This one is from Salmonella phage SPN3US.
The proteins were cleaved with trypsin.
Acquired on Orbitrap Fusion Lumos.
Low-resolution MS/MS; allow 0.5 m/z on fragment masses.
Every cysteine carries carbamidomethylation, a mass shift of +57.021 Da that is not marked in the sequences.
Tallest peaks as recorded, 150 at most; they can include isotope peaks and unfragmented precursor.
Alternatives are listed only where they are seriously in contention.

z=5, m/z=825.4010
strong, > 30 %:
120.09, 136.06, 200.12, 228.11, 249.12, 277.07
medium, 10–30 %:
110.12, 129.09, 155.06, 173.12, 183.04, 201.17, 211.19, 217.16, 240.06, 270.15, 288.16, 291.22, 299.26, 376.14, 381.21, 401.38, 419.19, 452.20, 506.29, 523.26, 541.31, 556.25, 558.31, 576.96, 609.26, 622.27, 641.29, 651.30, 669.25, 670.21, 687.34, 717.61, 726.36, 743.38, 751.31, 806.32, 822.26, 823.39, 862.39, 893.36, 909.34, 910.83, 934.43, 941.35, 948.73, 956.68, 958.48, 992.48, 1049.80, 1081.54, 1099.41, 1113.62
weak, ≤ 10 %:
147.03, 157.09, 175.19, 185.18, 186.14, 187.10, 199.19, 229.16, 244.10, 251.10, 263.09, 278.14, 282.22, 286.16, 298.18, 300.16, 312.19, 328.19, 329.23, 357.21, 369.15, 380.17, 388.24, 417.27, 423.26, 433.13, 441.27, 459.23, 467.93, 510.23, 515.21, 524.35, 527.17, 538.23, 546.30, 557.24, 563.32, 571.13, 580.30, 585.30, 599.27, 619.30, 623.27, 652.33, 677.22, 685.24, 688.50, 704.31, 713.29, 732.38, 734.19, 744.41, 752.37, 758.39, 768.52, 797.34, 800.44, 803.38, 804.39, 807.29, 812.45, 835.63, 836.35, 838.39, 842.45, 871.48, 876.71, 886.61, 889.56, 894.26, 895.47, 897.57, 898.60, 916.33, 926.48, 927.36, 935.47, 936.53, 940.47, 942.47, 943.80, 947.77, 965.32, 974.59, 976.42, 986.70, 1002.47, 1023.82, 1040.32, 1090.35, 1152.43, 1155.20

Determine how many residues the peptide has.
36 residues in total.

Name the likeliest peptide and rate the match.
DLATDYLDM[+15.9949]LLIHRPDPLM[+15.9949]DADDVAEAFQHLHQSGK
Confidence: 90%

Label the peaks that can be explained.
110.12 [imm(H)], 120.09 [imm(F)], 129.09 [y1-H2O], 136.06 [imm(Y)], 147.03 [y1], 291.22 [y3], 419.19 [y4], 538.23 [y5-H2O], 556.25 [y5], 557.24 [y5 isotope], 651.30 [y6-H2O or a6], 669.25 [y6], 806.32 [y7], 807.29 [y7 isotope], 934.43 [y8], 935.47 [y8 isotope], 1081.54 [y9]

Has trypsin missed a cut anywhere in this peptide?
None.

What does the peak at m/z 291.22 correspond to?
The peak at m/z 291.22 is y3: the last 3 residues (SGK), charge 1+.